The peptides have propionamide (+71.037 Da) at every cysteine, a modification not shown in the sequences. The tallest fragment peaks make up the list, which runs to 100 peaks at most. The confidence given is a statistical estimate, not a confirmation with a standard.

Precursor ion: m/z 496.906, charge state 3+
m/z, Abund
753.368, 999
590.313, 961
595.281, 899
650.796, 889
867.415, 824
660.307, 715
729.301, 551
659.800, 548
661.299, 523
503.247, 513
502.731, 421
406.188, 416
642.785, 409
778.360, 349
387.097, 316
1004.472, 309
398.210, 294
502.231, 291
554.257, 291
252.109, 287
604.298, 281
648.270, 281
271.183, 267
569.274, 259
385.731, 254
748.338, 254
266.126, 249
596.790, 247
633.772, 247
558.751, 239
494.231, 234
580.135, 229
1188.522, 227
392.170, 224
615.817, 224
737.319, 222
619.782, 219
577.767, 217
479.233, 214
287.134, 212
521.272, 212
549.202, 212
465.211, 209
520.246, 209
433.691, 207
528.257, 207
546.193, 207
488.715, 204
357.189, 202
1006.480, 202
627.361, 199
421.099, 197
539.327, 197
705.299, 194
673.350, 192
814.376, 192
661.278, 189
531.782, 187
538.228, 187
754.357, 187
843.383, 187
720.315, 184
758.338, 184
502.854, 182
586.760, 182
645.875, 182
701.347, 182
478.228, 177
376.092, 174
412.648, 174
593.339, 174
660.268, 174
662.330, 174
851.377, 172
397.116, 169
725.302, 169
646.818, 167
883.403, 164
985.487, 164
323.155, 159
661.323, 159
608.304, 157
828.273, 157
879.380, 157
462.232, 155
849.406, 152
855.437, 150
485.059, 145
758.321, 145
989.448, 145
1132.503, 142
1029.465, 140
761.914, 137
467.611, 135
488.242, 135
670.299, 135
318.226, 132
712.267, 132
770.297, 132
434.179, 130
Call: AVEGQHNYLCAGR - 98%
Mods: only the fixed ones
Elemental formula: C62H97N21O20S
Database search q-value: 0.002
Observed mass: 1487.696 Da
Residues whose order the peaks leave open: A1-V2, G4-Q5, L9-R13
Labelled peaks: 494.231 -> y8-NH3^2, 528.257 -> internal-HNYL, 586.760 -> y10-NH3^2, 590.313 -> y5, 595.281 -> y10^2, 650.796 -> y11-H2O^2, 659.800 -> y11^2, 660.307 -> y11^2 isotope, 753.368 -> y6, 867.415 -> y7, 1004.472 -> y8

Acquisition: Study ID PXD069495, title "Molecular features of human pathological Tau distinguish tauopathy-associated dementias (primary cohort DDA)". Source species: Homo sapiens. Digestion was done with trypsin. Data acquired on timsTOF Pro.